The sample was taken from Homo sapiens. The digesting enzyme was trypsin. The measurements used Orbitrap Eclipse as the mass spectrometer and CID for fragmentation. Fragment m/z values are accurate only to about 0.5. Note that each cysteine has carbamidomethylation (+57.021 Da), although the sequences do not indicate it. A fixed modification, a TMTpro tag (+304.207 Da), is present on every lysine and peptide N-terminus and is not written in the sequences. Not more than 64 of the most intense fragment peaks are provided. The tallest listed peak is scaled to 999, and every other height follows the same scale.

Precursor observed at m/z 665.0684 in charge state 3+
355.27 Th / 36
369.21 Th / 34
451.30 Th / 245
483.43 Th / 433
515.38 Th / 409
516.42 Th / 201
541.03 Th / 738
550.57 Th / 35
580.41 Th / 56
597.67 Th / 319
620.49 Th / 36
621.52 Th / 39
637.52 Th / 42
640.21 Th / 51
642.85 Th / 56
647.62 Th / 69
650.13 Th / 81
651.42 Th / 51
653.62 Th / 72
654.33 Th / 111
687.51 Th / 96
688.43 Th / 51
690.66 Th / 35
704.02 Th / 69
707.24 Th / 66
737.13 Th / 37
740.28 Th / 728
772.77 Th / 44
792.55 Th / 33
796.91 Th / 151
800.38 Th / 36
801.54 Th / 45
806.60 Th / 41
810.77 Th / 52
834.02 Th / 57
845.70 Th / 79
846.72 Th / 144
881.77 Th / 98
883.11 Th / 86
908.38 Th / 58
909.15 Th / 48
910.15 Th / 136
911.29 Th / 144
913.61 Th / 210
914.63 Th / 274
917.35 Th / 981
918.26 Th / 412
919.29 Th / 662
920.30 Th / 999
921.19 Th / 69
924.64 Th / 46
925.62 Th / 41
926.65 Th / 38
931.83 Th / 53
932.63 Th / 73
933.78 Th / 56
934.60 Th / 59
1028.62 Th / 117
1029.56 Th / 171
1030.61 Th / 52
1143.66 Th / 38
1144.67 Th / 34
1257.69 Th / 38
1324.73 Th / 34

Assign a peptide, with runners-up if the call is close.
KIDDLIGDLVQR
How sure: 99%

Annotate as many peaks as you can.
483.43 b3(2+), 515.38 y4, 541.03 b4(2+), 597.67 b5(2+), 654.33 b6(2+), 687.51 y6, 688.43 y6 iso1, 740.28 b8(2+), 796.91 b9(2+), 800.38 y7, 910.15 b11(2+), 913.61 y8, 1028.62 y9, 1143.66 y10, 1144.67 y10 iso1

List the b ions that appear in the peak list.
b3, b4, b5, b6, b8, b9 and b11.

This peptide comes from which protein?
Bis(5'-adenosyl)-triphosphatase ENPP4 (ENPP4, Q9Y6X5), residues 209 to 220.

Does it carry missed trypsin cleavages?
1 (after K1).

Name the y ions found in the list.
y4, y6, y7, y8, y9 and y10.